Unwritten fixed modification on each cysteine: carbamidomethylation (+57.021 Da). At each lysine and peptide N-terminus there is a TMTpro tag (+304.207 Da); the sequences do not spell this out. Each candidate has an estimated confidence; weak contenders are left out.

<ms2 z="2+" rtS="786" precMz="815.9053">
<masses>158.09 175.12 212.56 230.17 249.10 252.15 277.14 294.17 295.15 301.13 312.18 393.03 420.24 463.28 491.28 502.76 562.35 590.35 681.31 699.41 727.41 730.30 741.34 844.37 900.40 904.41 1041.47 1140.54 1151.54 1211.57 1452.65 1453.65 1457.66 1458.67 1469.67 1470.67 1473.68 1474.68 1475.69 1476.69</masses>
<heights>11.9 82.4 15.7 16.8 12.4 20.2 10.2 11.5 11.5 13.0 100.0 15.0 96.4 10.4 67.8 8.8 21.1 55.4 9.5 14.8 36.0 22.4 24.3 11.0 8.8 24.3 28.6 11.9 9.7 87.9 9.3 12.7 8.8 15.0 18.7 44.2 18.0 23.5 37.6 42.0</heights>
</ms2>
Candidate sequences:
  DAVHYGGWEHR - 99%
Formula: C67[13C]7H104N20[15N]2O20
Intensity explained: 65%
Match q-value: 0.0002
Order taken from the database: W8-E9
Fragment annotation:
m/z 158.09: y1-NH3+
m/z 175.12: y1+
m/z 294.17: y2-H2O+
m/z 295.15: y2-NH3+
m/z 301.13: internal-HY
m/z 312.18: y2+
m/z 420.24: b1+
m/z 463.28: a2+
m/z 491.28: b2+
m/z 502.76: b7++
m/z 562.35: a3+
m/z 590.35: b3+
m/z 699.41: a4+
m/z 727.41: b4+
m/z 741.34: y6+
m/z 904.41: y7+
m/z 1041.47: y8+
m/z 1140.54: y9+
m/z 1211.57: y10+

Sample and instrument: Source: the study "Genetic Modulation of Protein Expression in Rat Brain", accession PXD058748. Sample source (organism): Rattus norvegicus. Sample details: material: whole brain. The peptides result from digestion with trypsin. Acquired on Orbitrap Fusion with HCD.